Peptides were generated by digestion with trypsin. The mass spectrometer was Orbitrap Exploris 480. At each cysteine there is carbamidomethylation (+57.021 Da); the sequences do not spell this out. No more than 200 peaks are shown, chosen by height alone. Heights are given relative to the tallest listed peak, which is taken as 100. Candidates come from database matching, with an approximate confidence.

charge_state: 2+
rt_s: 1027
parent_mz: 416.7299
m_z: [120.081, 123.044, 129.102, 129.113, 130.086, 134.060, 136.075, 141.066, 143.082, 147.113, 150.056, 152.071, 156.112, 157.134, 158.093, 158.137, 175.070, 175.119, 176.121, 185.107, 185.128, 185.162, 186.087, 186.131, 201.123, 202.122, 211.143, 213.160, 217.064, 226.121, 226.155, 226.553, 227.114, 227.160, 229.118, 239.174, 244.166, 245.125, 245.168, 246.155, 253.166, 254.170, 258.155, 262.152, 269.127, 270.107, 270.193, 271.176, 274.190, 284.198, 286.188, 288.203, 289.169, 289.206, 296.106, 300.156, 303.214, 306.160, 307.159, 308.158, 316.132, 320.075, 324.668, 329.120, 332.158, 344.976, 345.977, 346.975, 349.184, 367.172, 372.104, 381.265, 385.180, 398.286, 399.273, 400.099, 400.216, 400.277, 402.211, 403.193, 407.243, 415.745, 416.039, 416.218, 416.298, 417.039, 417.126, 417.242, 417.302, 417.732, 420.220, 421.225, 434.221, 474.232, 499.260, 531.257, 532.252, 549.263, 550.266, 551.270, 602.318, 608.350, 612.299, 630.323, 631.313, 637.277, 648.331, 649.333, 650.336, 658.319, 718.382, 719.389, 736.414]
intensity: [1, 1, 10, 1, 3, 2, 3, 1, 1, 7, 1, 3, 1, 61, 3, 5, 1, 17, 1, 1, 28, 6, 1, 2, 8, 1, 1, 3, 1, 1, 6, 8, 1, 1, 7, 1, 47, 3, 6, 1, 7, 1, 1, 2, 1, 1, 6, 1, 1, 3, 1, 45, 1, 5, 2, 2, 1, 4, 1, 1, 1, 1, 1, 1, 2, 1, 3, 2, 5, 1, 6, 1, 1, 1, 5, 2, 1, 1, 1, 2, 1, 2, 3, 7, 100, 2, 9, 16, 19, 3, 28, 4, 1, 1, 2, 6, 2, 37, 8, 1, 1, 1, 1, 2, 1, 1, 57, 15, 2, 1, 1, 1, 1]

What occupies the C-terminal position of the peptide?
Arginine (R)

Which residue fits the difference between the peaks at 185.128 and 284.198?
The gap comes to 99.070. The residue that fits is valine (V), residue mass 99.068.

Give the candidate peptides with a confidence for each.
AIVEASSR
Est. probability: 99%

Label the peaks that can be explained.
[(175.119, "y1"), (262.152, "y2"), (349.184, "y3"), (420.220, "y4"), (549.263, "y5"), (648.331, "y6"), (324.668, "y6++"), (185.128, "b2"), (284.198, "b3"), (158.093, "y1-NH3"), (245.125, "y2-NH3"), (332.158, "y3-NH3"), (402.211, "y4-H2O"), (403.193, "y4-NH3"), (531.257, "y5-H2O"), (630.323, "y6-H2O"), (157.134, "a2"), (175.070, "internal SS"), (201.123, "internal VE-CO"), (213.160, "internal IV"), (229.118, "internal VE"), (300.156, "internal VEA"), (129.113, "imm. R"), (158.137, "a2 isotope"), (176.121, "y1 isotope"), (186.131, "b2 isotope"), (421.225, "y4 isotope"), (550.266, "y5 isotope"), (551.270, "y5 2nd isotope"), (649.333, "y6 isotope"), (650.336, "y6 2nd isotope")]

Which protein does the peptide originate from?
Thioredoxin reductase (Ferpe_0870, H9UBU1), residues 182 to 189.

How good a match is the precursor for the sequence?
theoretical_mz=416.7298; error=+0.3 ppm.

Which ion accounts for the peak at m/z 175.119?
m/z 175.119 corresponds to y1, i.e. the last residue (R), charge 1+.

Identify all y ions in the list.
y1, y2, y3, y4, y5 and y6.